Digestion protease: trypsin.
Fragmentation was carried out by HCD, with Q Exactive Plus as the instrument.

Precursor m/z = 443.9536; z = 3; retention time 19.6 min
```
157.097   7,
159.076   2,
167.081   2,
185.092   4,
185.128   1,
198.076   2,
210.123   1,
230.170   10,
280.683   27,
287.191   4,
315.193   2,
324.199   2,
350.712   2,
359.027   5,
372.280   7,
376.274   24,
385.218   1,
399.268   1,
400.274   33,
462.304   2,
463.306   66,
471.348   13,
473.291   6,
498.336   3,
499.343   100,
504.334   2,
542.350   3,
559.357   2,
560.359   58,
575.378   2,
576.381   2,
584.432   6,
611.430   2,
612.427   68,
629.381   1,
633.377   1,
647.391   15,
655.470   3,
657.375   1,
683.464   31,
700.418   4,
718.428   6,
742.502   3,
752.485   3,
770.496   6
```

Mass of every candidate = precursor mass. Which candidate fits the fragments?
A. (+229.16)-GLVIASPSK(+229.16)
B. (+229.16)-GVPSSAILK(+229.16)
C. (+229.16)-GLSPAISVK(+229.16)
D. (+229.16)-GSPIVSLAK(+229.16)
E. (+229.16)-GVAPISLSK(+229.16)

Chosen: A ((+229.16)-GLVIASPSK(+229.16)). Matched b and y ions stand at 13 for A, 3 for B, 3 for C, 2 for D and 4 for E.

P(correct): 0.99
Peak identities:
499.343  b3
612.427  b4
463.306  y2
560.359  y3
400.274  b2
683.464  b5
280.683  y3++
376.274  y1
647.391  y4
471.348  a3
230.170  whole tag
372.280  a2
157.097  int. SP-CO
584.432  a4
770.496  b6
718.428  y5
287.191  b1
700.418  y5-H2O
185.092  int. SP
752.485  b6-H2O
655.470  a5
742.502  a6
542.350  y3-H2O
167.081  int. SP-H2O
315.193  y4-H2O++
324.199  y4++
159.076  int. AS
350.712  y5-H2O++
629.381  y4-H2O
185.128  int. IA